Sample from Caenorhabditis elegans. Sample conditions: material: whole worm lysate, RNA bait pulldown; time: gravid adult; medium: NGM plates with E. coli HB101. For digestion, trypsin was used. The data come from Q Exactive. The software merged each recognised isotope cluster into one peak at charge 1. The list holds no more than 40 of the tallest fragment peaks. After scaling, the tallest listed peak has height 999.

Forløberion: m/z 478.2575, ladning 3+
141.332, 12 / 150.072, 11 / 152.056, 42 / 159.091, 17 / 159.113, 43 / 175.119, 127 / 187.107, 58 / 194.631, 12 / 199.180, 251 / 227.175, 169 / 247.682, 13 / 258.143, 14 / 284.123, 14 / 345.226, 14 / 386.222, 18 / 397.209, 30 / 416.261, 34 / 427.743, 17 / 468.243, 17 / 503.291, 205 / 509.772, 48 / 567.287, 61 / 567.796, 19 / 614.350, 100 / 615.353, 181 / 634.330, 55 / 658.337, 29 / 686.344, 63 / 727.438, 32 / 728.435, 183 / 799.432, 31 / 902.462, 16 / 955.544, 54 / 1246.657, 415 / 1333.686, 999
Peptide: VSIDRDLMSAVAR (99%)
Modifications: none; Chemical formula: C59H105N19O20S; Monoisotopic mass: 1431.7504 Da; Precursor error: +0.2 ppm; Intensity explained: 65%; Bond coverage: 10 of 12; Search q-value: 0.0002; Order not fixed by the main ion series: R5-D6, V11-A12
Assigned peaks:
m/z 175.119: y1
m/z 345.226: y3
m/z 416.261: y4
m/z 503.291: y5
m/z 634.330: y6
m/z 509.772: y9++
m/z 567.287: y10++
m/z 1246.657: y11
m/z 1333.686: y12
m/z 187.107: b2
m/z 686.344: b6
m/z 799.432: b7
m/z 658.337: y12-H2O++
m/z 397.209: b4-H2O
m/z 159.113: a2
m/z 258.143: int(SAV)